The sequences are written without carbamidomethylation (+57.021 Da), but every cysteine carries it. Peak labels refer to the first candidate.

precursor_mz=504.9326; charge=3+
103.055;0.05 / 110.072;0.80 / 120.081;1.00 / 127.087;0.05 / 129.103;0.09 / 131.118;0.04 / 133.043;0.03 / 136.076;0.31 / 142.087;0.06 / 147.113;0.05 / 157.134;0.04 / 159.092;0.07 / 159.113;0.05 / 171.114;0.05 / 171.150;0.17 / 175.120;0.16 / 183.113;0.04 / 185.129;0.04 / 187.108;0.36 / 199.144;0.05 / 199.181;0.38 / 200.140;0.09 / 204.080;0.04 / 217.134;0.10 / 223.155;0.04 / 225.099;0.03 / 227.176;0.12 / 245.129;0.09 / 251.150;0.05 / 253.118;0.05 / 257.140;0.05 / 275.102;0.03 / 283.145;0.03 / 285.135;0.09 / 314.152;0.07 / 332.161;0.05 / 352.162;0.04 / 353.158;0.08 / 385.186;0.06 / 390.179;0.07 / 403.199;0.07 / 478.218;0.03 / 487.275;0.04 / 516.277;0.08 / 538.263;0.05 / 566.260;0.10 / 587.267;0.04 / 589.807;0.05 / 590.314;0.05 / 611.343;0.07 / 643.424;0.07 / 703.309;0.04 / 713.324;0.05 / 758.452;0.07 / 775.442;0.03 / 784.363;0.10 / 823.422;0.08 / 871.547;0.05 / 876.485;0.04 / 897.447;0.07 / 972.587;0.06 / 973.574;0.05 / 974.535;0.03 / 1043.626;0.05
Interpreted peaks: 253.12 -> y2 | 390.18 -> y3 | 478.22 -> y8 2+ | 587.27 -> y10 2+ | 227.18 -> b2 | 199.18 -> a2 | 110.07 -> imm H | 120.08 -> imm F
Peptide candidates:
1. LLLAFHEEGIHFS, probability 0.90
Formula: C72H105N17O19
Monoisotopic mass: 1511.7773 Da
Mass error: -0.9 ppm
Intensity explained: 38%
Bond coverage: 5 of 12
Observed mass: 1511.776 Da
Residues whose order the peaks leave open: A4-F5, H6-I10, F12-S13

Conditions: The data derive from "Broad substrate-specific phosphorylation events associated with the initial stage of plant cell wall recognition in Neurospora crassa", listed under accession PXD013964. Origin (species): Neurospora crassa. The sample: strain: FGSC 2489; genotype: wild type; medium: Vogel's salts, pre-grown on 2% sucrose; treatment: D-xylose; dose: 2 mM; time: 2 minute. The protease here was trypsin. Recorded on Q Exactive.